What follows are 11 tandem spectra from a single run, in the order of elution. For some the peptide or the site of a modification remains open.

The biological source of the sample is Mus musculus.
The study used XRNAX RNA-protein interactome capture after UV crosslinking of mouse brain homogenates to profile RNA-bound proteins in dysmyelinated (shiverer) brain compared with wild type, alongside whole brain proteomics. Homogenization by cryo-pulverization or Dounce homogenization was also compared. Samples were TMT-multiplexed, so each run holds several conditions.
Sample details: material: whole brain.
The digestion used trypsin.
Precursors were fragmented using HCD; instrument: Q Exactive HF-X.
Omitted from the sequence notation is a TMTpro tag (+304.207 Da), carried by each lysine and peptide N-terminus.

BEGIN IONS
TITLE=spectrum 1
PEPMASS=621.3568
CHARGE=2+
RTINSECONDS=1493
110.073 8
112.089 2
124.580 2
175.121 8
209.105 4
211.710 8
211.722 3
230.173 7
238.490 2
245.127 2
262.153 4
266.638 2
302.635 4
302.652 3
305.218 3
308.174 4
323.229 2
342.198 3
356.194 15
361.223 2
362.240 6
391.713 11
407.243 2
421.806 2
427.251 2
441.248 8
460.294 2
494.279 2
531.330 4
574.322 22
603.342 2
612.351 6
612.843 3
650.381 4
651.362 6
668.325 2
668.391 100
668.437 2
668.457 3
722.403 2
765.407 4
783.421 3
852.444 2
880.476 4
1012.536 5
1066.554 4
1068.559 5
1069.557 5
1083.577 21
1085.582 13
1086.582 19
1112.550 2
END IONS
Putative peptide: GPN[+0.9840]HAVVSR (prob. 99%)
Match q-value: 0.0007
Neutral mass: 1240.699 Da
Annotation:
  110.073 H immonium
  112.089 R-NH3 immonium
  175.121 y(1)
  209.105 internal-HA
  245.127 y(2)-NH3
  262.153 y(2)
  305.218 cleaved tag
  308.174 internal-HAV
  356.194 b(4)++
  361.223 y(3)
  362.240 b(1)
  391.713 b(5)++
  407.243 internal-HAVV
  441.248 b(6)++
  460.294 y(4)
  531.330 y(5)
  574.322 b(3)
  612.351 precursor-H2O++
  612.843 precursor-NH3++
  650.381 y(6)-H2O
  651.362 y(6)-NH3
  668.391 y(6)
  765.407 y(7)-H2O
  783.421 y(7)
  880.476 y(8)

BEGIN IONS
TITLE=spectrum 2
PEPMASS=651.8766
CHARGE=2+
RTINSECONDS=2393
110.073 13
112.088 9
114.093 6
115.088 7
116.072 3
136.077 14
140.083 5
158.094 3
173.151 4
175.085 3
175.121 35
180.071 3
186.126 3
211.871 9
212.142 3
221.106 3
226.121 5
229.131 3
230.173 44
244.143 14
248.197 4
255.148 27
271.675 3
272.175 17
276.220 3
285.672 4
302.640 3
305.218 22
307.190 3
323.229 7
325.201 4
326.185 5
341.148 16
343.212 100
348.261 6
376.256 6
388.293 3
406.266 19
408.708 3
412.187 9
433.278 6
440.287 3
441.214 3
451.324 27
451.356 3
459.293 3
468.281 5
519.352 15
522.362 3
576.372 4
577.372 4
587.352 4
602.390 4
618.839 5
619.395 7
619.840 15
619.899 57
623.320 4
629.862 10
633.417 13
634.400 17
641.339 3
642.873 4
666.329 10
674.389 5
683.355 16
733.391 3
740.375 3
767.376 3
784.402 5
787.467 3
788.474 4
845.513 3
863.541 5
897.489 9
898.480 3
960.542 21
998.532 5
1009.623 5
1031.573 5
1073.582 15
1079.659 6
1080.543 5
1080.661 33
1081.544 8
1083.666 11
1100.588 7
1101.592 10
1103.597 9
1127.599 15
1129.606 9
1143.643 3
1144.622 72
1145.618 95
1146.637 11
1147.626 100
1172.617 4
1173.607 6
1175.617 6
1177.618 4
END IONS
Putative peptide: TITPQN[+0.9840]APR (prob. 99%)
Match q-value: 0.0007
Neutral mass: 1301.739 Da
Annotation:
  112.088 R-NH3 immonium
  158.094 y(1)-NH3
  175.121 y(1)
  255.148 y(2)-NH3
  272.175 y(2)
  305.218 cleaved tag
  325.201 y(3)-H2O
  326.185 y(3)-NH3
  341.148 internal-PQN[+0.9840]
  343.212 y(3)
  406.266 b(1)
  412.187 internal-PQN[+0.9840]A
  441.214 y(4)-NH3
  519.352 b(2)
  602.390 b(3)-H2O
  642.873 precursor-H2O++
  666.329 y(6)-NH3
  683.355 y(6)
  767.376 y(7)-NH3
  784.402 y(7)
  845.513 b(5)
  897.489 y(8)
  960.542 b(6)
  1031.573 b(7)

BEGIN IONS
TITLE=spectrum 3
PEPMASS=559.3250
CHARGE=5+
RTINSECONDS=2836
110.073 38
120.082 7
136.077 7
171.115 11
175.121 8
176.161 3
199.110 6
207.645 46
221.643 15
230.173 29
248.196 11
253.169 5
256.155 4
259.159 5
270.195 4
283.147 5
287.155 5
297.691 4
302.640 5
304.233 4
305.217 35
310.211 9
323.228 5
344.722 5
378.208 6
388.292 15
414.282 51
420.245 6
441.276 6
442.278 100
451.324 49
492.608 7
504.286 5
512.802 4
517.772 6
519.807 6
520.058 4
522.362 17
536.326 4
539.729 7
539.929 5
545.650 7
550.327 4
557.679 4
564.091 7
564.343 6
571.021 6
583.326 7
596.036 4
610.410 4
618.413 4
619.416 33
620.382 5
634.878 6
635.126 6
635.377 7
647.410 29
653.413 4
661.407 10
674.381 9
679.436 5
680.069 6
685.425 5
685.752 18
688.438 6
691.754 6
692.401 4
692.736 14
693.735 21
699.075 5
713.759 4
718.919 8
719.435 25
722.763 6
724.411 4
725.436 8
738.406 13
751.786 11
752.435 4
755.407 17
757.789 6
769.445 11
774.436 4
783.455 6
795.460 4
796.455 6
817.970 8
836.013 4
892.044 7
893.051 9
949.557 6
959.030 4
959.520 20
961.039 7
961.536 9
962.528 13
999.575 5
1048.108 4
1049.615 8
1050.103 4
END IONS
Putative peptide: HPTDIRPPEQVKS[+79.9663]PAK (prob. 99%)
Neutral mass: 2791.589 Da
Annotation:
  110.073 H immonium
  221.643 b(1)++
  253.169 y(2)-NH3++
  305.217 cleaved tag
  310.211 y(3)++
  344.722 y(4)-H3PO4++
  378.208 b(4)++
  414.282 a(1)
  442.278 b(1)
  451.324 y(1)
  492.608 b(10)+++
  504.286 b(6)-NH3++
  512.802 b(6)++
  522.362 y(2)
  539.729 precursor-H3PO4^5
  539.929 precursor-H3PO4^5 iso1
  583.326 internal-PTDIR
  610.410 y(6)-H3PO4++
  619.416 y(3)
  674.381 b(9)++
  680.069 y(12)+++
  688.438 y(4)-H3PO4
  738.406 b(10)++
  755.407 b(4)
  836.013 y(10)-H3PO4++

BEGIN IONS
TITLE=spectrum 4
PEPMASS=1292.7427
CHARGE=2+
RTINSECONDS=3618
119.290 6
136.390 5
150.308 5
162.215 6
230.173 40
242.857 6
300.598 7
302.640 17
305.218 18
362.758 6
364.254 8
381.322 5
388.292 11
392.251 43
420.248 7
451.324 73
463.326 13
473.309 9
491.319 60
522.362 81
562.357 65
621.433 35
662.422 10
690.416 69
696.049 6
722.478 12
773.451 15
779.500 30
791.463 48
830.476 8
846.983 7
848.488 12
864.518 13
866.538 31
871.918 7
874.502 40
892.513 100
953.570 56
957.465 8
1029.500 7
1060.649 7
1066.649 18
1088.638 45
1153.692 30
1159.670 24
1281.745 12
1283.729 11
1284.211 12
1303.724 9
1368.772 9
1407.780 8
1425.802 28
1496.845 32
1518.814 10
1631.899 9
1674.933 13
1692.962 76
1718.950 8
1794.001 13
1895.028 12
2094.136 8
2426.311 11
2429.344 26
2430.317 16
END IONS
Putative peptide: SVAQTTPVAGSQSLSSGTVAK (prob. 75%)
Neutral mass: 2583.471 Da
Annotation:
  305.218 cleaved tag
  364.254 a(1)
  392.251 b(1)
  451.324 y(1)
  463.326 a(2)
  473.309 b(2)-H2O
  491.319 b(2)
  522.362 y(2)
  562.357 b(3)
  621.433 y(3)
  662.422 a(4)
  690.416 b(4)
  722.478 y(4)
  773.451 b(5)-H2O
  779.500 y(5)
  791.463 b(5)
  846.983 y(15)++
  864.518 a(6)
  866.538 y(6)
  874.502 b(6)-H2O
  892.513 b(6)
  953.570 y(7)
  1066.649 y(8)
  1088.638 b(8)
  1153.692 y(9)
  1159.670 b(9)
  1281.745 y(10)
  1283.729 precursor-H2O++
  1284.211 precursor-NH3++
  1303.724 b(11)
  1368.772 y(11)
  1407.780 y(12)-H2O
  1425.802 y(12)
  1496.845 y(13)
  1518.814 b(13)
  1631.899 b(14)
  1674.933 y(15)-H2O
  1692.962 y(15)
  1718.950 b(15)
  1794.001 y(16)
  1895.028 y(17)
  2094.136 y(19)

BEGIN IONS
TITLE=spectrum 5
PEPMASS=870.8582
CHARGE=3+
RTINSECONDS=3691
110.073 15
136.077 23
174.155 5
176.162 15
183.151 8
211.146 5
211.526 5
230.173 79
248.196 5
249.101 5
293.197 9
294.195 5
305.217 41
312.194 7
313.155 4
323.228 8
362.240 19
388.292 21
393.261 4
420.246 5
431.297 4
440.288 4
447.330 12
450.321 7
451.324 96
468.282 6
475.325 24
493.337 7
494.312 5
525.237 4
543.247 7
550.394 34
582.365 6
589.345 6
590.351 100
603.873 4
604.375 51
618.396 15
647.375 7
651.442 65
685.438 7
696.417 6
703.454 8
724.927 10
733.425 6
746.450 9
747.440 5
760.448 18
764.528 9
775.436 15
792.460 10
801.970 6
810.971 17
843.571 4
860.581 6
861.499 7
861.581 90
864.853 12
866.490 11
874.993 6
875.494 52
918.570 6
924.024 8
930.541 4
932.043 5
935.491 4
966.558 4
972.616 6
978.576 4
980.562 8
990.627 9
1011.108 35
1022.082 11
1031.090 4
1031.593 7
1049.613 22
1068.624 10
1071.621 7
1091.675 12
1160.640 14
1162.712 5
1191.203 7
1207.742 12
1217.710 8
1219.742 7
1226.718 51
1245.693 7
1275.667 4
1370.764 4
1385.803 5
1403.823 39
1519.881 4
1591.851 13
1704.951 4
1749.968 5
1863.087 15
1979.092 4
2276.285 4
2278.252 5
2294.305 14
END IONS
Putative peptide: GLN[+0.9840]GQKPSGATEPITVK (prob. 99%)
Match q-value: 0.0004
Neutral mass: 2609.553 Da
Annotation:
  183.151 internal-PI-CO
  211.146 internal-PI
  305.217 cleaved tag
  312.194 internal-PIT
  313.155 internal-PSGA
  362.240 b(1)
  431.297 y(5)++
  447.330 a(2)
  451.324 y(1)
  475.325 b(2)
  543.247 internal-PSGATE
  550.394 y(2)
  590.351 b(3)
  604.375 b(6)++
  618.396 internal-GQK
  647.375 b(4)
  651.442 y(3)
  696.417 b(8)++
  724.927 b(9)++
  733.425 internal-N[+0.9840]GQK
  747.440 a(5)
  760.448 b(10)++
  764.528 y(4)
  775.436 b(5)
  801.970 b(11)-H2O++
  810.971 b(11)++
  843.571 y(5)-H2O
  861.581 y(5)
  864.853 precursor-H2O+++
  866.490 b(12)-H2O++
  875.494 b(12)++
  918.570 y(12)++
  924.024 b(13)++
  972.616 y(6)-H2O
  980.562 b(14)++
  990.627 y(6)
  1011.108 y(14)++
  1022.082 b(15)-H2O++
  1031.090 b(15)++
  1031.593 b(15)++ iso1
  1068.624 y(15)++
  1071.621 b(16)-H2O++
  1091.675 y(7)
  1162.712 y(8)
  1207.742 b(6)
  1219.742 y(9)
  1385.803 y(11)-H2O
  1403.823 y(11)
  1519.881 b(10)
  1749.968 b(12)

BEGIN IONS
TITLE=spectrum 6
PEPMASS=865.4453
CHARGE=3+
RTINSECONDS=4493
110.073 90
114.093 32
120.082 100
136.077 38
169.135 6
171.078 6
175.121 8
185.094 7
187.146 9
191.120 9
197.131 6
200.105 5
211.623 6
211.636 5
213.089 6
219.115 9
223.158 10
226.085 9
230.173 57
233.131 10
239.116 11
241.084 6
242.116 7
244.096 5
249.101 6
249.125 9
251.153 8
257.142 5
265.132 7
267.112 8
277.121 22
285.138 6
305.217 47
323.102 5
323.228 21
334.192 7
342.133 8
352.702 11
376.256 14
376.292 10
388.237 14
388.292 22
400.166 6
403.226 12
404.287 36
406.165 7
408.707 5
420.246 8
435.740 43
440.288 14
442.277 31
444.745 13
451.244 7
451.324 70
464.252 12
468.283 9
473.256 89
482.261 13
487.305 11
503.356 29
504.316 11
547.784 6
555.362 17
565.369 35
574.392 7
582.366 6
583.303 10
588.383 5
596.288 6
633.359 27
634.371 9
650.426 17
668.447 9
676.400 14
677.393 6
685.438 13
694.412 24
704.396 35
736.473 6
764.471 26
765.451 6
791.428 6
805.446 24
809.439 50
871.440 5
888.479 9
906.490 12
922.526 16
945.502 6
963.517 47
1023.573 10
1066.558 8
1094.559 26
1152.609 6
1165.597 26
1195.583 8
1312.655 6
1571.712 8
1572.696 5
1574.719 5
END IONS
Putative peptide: AQEATTGMAFEETIDENK as its M+1 isotope (prob. 99%)
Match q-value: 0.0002
Neutral mass: 2593.314 Da (M+1 peak)
Annotation:
  120.082 F immonium
  305.217 cleaved tag
  376.256 b(1)
  406.165 internal-FEE
  451.324 y(1)
  504.316 b(2)
  565.369 y(2)
  633.359 b(3)
  676.400 y(3)-H2O
  694.412 y(3)
  704.396 b(4)
  791.428 y(4)-H2O
  805.446 b(5)
  809.439 y(4)
  888.479 b(6)-H2O
  906.490 b(6)
  922.526 y(5)
  945.502 b(7)-H2O
  963.517 b(7)
  1023.573 y(6)
  1066.558 a(8)
  1094.559 b(8)
  1152.609 y(7)
  1165.597 b(9)
  1312.655 b(10)

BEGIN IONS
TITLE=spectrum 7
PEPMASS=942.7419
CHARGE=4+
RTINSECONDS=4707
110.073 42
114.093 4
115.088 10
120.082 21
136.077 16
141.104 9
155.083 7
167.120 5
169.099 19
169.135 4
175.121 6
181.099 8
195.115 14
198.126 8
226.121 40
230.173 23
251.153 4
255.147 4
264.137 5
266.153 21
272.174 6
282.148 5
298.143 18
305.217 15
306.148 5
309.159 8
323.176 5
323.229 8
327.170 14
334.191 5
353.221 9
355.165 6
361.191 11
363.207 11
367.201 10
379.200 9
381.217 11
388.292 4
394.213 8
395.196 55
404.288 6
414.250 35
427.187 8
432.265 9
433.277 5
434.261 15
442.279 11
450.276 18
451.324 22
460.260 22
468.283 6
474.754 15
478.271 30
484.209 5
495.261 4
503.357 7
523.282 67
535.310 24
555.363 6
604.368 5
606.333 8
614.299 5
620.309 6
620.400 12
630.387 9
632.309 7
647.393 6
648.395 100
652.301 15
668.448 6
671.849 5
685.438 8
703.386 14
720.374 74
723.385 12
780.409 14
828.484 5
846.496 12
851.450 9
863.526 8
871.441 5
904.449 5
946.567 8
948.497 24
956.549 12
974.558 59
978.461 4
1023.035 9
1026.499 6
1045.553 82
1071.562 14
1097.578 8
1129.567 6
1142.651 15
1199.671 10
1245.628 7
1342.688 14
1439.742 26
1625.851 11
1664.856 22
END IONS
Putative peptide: ETLPTQPAGPAEEPPPSVPQPPAEPPAGPPDAAPR as its M+1 isotope (prob. 90%)
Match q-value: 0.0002
Neutral mass: 3766.938 Da (M+1 peak)
Annotation:
  141.104 internal-PA-CO
  155.083 internal-GP
  167.120 internal-PP-CO
  169.099 internal-PA
  175.121 y(1)
  195.115 internal-PP
  198.126 internal-QP-CO
  226.121 internal-QP
  255.147 y(2)-NH3
  264.137 internal-PPS-H2O
  266.153 internal-PPA
  272.174 y(2)
  282.148 internal-PPS
  298.143 internal-PAE
  305.217 cleaved tag
  309.159 internal-PTQ-H2O
  323.176 internal-PQP
  327.170 internal-PTQ
  355.165 internal-GPAE
  379.200 internal-PPPS
  381.217 internal-PPSV
  394.213 internal-QPPA
  395.196 internal-PPAE
  414.250 y(4)
  427.187 internal-PAEE
  434.261 b(1)
  474.754 y(10)++
  478.271 internal-PPPSV
  495.261 internal-PTQPA
  523.282 y(11)++
  535.310 b(2)
  606.333 internal-PPSVPQ
  620.309 internal-PQPPAE
  620.400 a(3)
  630.387 b(3)-H2O
  648.395 b(3)
  671.849 y(14)++
  720.374 y(15)++
  723.385 y(7)
  780.409 y(8)
  828.484 b(5)-H2O
  846.496 b(5)
  851.450 y(9)
  946.567 a(6)
  948.497 y(10)
  956.549 b(6)-H2O
  974.558 b(6)
  1023.035 y(21)++
  1045.553 y(11)
  1071.562 y(22)++
  1142.651 b(8)
  1199.671 b(9)
  1245.628 y(13)
  1342.688 y(14)
  1439.742 y(15)
  1625.851 b(13)
  1664.856 y(17)

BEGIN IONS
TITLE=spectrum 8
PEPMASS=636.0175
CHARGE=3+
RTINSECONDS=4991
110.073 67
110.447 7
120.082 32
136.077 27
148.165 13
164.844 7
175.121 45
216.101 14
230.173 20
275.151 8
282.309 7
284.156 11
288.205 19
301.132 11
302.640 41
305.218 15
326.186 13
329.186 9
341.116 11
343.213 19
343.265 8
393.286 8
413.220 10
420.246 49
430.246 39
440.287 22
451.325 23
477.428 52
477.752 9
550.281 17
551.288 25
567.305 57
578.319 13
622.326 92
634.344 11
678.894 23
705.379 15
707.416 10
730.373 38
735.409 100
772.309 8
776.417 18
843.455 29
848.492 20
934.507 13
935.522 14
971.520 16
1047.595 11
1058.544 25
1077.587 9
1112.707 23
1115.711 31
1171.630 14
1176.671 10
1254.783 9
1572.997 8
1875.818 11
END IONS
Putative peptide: N[+0.9840]MALLSQLYHSPAR (prob. 99%)
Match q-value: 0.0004
Neutral mass: 1905.031 Da
Annotation:
  110.073 H immonium
  136.077 Y immonium
  175.121 y(1)
  216.101 internal-SQ
  275.151 y(5)-H2O++
  284.156 y(5)++
  301.132 internal-YH
  305.218 cleaved tag
  326.186 y(3)-NH3
  329.186 internal-LSQ
  343.213 y(3)
  413.220 y(4)-NH3
  420.246 b(1)
  430.246 y(4)
  477.752 y(8)-NH3++
  550.281 y(5)-NH3
  551.288 b(2)
  567.305 y(5)
  622.326 b(3)
  634.344 y(11)-NH3++
  707.416 a(4)
  730.373 y(6)
  735.409 b(4)
  843.455 y(7)
  848.492 b(5)
  935.522 b(6)
  971.520 y(8)
  1058.544 y(9)
  1171.630 y(10)
  1176.671 b(8)

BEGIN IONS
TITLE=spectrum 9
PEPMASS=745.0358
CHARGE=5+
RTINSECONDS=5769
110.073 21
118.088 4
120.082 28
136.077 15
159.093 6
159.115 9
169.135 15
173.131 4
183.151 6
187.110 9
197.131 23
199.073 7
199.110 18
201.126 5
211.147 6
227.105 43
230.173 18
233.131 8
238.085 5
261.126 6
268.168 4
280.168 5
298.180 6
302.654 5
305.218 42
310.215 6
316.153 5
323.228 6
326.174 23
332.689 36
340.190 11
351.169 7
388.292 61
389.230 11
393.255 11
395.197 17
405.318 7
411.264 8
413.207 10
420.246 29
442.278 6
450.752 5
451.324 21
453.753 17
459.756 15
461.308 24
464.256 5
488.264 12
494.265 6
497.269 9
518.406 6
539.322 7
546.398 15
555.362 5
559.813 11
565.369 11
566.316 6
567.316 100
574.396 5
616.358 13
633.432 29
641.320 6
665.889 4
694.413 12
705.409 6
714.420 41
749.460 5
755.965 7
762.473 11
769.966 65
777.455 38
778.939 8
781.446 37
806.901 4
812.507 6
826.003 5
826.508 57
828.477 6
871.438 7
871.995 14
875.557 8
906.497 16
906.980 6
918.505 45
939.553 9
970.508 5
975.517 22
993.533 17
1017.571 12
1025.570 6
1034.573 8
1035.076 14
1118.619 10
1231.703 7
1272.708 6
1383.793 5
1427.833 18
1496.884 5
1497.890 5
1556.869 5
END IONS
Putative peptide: DFPLESIKLPEVSVEPVLTVHSENK as its M+2 isotope (prob. 99%)
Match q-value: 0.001
Neutral mass: 3720.143 Da (M+2 peak)
Annotation:
  110.073 H immonium
  120.082 F immonium
  159.115 internal-VS-CO
  169.135 internal-PV-CO
  173.131 internal-SI-CO
  183.151 internal-PL-CO
  187.110 internal-VS
  197.131 internal-PV
  199.110 internal-PE-CO
  201.126 internal-SI
  211.147 internal-PL
  227.105 internal-PE
  305.218 cleaved tag
  310.215 internal-PVL
  316.153 internal-EVS
  326.174 internal-PEV
  340.190 internal-PLE
  411.264 internal-PVLT
  413.207 internal-PEVS
  420.246 b(1)
  450.752 y(5)-H2O++
  451.324 y(1)
  459.756 y(5)++
  518.406 internal-IK-CO
  539.322 a(2)
  546.398 internal-IK
  559.813 y(7)++
  565.369 y(2)
  567.316 b(2)
  616.358 y(8)++
  633.432 internal-SIK
  641.320 internal-PEVSVE
  665.889 y(9)++
  694.413 y(3)
  705.409 y(10)-H2O++
  714.420 y(10)++
  749.460 a(4)
  762.473 internal-ESIK
  769.966 b(8)++
  777.455 b(4)
  778.939 y(11)++
  781.446 y(4)
  826.508 b(9)++
  828.477 y(12)++
  871.995 y(13)++
  906.497 b(5)
  918.505 y(5)
  939.553 b(11)++
  975.517 b(6)-H2O
  993.533 b(6)
  1017.571 y(6)
  1025.570 y(16)-H2O++
  1034.573 y(16)++
  1035.076 y(16)++ iso1
  1118.619 y(7)
  1231.703 y(8)
  1427.833 y(10)
  1556.869 y(11)

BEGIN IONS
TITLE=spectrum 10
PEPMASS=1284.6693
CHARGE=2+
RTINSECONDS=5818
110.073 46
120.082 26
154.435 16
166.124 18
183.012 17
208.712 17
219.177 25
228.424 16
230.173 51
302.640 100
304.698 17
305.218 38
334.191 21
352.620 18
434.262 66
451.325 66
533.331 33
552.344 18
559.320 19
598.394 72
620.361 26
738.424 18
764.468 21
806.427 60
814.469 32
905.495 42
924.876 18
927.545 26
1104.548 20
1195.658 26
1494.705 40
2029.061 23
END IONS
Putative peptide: EVSADVSEEENFLTDFK as its M+1 isotope (prob. 85%); EVSADVSEEEN[+0.9840]FLTDFK (prob. 15%)
The extra dalton could be deamidation or an isotope peak.
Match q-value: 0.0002
Neutral mass: 2567.324 Da (M+1 peak)
Annotation, assuming the first:
  120.082 F immonium
  305.218 cleaved tag
  434.262 b(1)
  451.325 y(1)
  533.331 b(2)
  598.394 y(2)
  620.361 b(3)
  806.427 b(5)
  814.469 y(4)
  905.495 b(6)
  927.545 y(5)

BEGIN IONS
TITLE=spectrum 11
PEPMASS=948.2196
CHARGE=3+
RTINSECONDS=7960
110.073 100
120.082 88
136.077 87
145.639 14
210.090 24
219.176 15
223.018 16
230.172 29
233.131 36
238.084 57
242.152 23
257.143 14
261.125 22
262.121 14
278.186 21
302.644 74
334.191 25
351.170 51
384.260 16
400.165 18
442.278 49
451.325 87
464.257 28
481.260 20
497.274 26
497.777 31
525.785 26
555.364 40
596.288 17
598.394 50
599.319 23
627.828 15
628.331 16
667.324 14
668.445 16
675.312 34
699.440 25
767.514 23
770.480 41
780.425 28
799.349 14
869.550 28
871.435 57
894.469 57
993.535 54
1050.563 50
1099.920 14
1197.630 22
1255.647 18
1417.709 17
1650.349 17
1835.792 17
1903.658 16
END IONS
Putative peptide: VNFDNVGFGYLSLLQVATFK as its M+2 isotope (prob. 90%)
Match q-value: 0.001
Neutral mass: 2841.637 Da (M+2 peak)
Annotation:
  120.082 F immonium
  136.077 Y immonium
  262.121 internal-GFG
  451.325 y(1)
  598.394 y(2)
  699.440 y(3)
  770.480 y(4)
  780.425 b(4)
  869.550 y(5)
  894.469 b(5)
  993.535 b(6)
  1050.563 b(7)
  1197.630 b(8)
  1417.709 b(10)